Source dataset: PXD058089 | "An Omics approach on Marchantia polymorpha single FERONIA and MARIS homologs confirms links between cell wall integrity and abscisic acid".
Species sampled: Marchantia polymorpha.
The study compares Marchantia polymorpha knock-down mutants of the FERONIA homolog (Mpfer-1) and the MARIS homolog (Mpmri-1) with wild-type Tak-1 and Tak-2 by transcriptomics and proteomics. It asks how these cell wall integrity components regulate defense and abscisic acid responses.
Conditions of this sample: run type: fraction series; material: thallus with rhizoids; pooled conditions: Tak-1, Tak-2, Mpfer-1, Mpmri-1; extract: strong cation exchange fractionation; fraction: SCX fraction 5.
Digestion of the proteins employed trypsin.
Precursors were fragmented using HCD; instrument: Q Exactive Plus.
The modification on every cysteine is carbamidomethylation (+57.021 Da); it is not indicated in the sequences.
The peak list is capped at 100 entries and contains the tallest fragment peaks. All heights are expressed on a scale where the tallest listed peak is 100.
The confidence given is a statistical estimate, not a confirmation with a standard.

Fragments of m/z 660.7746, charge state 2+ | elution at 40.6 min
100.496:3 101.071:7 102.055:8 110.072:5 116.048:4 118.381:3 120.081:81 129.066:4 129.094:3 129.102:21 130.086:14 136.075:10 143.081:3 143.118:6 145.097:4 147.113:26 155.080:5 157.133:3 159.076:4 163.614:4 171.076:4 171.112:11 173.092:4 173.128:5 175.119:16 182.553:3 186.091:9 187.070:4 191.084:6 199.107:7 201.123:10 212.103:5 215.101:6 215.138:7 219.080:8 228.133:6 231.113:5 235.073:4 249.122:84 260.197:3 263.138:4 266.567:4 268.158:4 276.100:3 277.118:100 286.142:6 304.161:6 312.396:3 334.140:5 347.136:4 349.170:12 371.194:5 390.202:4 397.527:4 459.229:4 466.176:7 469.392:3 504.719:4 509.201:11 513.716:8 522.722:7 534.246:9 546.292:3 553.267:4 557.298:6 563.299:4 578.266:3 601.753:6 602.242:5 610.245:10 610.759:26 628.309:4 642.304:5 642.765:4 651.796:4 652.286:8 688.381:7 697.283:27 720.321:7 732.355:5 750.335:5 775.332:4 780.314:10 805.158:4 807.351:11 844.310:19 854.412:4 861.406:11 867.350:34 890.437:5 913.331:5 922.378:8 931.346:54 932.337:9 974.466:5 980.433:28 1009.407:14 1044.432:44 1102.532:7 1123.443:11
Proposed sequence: FELSM(+15.99)STCSDK
Conf.: almost certain, 99%
Modifications: oxidation on M5
Elemental formula: C53H85N13O22S2
Monoisotopic mass: 1319.5374 Da
Error: -2.0 ppm
Cleavages seen: 8 of 10
Residues whose order the peaks leave open: F1-E2, S9-D10
Peak labels:
imm(E)	102.06
imm(F)	120.08
y1-H2O	129.10
y1-NH3	130.09
y1	147.11
LS-CO internal	173.13
LS internal	201.12
SM(+15.99) internal	235.07
a2	249.12
b2	277.12
y3	349.17
b3	390.20
y8(2+)	466.18
y4	509.20
y9-H2O(2+)	513.72
y9(2+)	522.72
y5	610.25
y6	697.28
y7-CH4SO	780.31
y7	844.31
y8-CH4SO	867.35
y8-H2O	913.33
y8	931.35
y9-CH4SO	980.43
y9	1044.43